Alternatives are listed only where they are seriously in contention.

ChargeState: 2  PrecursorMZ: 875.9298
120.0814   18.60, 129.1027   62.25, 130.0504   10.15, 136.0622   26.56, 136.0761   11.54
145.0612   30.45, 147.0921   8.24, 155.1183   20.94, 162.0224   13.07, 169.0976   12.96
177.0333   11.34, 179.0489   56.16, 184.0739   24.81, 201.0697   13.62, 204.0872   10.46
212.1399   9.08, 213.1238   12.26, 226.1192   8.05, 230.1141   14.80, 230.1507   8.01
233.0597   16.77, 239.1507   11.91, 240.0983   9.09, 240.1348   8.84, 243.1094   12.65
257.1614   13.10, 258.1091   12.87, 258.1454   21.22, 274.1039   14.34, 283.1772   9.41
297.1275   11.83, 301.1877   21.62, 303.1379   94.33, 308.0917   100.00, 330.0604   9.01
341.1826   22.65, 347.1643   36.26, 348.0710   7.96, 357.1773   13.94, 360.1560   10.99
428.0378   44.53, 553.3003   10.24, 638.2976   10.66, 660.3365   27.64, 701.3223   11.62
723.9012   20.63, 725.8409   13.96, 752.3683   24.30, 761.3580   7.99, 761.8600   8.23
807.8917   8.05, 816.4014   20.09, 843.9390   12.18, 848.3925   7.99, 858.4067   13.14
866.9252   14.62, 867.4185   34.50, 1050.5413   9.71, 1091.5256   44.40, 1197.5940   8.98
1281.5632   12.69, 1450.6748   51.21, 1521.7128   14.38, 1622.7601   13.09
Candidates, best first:
#1 KTAPFDSRFPNQNQT	99%
Chemical formula: C76H115N23O25
Monoisotopic mass: 1749.8434 Da
Explained intensity: 32%
Backbone bonds with an ion: 8 of 14
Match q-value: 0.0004
Species: Mus musculus
Residues whose order the peaks leave open: P4-D6, S7-R8, P10-N13
Peak assignments:
1450.6748  y12
1091.5256  y9
867.4185  precursor-NH3++
660.3365  b6
752.3683  b13++
301.1877  b3
816.4014  b14++
120.0814  Imm-F
230.1141  y2-H2O
866.9252  precursor-H2O++
1521.7128  y13
725.8409  y12++
1622.7601  y14
213.1238  b2-NH3
701.3223  y6
360.1560  internal-PFD
1050.5413  b9
283.1772  b3-H2O
212.1399  b2-H2O
761.8600  y13++ isotope
807.8917  b14-NH3++
230.1507  b2
761.3580  y13++
848.3925  y7

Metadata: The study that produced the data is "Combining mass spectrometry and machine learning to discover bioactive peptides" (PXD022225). The biological source of the sample is Mus musculus. There was no protease digestion in this experiment. The peptide ions were fragmented by HCD.